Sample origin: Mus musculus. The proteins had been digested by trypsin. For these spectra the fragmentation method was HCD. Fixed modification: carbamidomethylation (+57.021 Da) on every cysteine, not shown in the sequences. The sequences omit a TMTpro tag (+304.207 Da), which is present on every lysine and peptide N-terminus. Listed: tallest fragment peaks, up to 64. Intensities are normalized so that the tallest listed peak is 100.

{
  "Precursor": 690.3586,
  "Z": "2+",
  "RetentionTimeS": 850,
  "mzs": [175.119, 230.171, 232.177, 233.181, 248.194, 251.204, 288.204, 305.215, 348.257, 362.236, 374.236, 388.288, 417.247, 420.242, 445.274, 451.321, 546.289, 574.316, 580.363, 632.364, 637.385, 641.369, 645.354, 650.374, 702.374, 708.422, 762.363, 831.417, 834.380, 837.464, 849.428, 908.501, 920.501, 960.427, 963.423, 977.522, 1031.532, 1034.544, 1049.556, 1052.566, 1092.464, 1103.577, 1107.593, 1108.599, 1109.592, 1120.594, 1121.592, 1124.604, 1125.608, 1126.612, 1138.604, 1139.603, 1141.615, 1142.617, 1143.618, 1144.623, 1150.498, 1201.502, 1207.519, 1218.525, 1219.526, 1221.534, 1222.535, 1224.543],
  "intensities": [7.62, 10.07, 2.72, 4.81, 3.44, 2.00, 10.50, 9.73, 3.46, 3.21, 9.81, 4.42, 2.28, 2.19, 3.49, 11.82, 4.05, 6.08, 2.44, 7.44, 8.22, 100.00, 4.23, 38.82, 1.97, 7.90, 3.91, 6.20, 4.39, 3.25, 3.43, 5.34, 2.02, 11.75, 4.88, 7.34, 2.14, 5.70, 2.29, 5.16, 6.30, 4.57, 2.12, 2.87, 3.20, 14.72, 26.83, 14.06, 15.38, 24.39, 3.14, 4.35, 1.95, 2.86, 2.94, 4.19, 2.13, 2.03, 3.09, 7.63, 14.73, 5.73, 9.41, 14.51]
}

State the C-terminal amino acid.
Residue: lysine (K).

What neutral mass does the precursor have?
Multiplying (m/z − 1.00728) by 2 gives a neutral mass of 1378.703 Da.

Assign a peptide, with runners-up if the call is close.
1. S[+79.9663]AEAGEK 99%

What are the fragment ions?
641.37: precursor-98^2
451.32: y1
305.22: whole tag
637.39: y3
708.42: y4
831.42: b6-98
574.32: b3-98
908.50: y6
645.35: b4-98
445.27: b2-98
837.46: y5
580.36: y2
702.37: b5-98

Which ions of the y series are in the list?
y1, y2, y3, y4, y5 and y6.

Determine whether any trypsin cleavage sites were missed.
The peptide contains none.

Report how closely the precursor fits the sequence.
Taking 690.3568 as the calculated m/z, the error equals +2.6 ppm.